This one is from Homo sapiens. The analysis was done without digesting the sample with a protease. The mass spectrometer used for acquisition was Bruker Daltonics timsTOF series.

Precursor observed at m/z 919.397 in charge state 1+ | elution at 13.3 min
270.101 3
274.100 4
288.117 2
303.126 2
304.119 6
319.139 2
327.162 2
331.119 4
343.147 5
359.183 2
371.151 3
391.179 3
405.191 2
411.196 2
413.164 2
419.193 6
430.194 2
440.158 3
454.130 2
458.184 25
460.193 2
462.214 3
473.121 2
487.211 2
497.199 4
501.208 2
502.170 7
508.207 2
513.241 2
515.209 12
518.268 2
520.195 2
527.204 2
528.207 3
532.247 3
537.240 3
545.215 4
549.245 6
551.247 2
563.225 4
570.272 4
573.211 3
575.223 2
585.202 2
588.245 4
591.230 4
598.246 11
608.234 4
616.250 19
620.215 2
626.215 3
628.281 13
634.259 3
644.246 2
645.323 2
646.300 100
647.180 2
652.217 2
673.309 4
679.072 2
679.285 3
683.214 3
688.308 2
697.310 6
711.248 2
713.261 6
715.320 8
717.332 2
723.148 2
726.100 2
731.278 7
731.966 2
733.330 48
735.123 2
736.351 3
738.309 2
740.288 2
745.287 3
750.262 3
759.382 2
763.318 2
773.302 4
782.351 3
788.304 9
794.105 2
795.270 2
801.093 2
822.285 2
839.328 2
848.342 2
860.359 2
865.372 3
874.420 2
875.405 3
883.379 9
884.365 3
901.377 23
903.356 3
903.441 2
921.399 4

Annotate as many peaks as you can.
646.300 (y7); 733.330 (y8); 458.184 (b5); 901.377 (p-H2O); 616.250 (b7); 628.281 (y7-H2O); 515.209 (b6); 598.246 (b7-H2O); 788.304 (b9); 715.320 (y8-H2O); 731.278 (b8); 713.261 (b8-H2O); 549.245 (y6); 274.100 (b3); 331.119 (internal GTDG); 497.199 (b6-H2O); 462.214 (y5); 371.151 (b4); 430.194 (a5); 487.211 (a6); 405.191 (y4)

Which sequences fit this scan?
  GESPSGTDGL, probability 99%

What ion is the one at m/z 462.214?
mz=462.214; ion=y5; description=the last 5 residues (GTDGL), charge 1+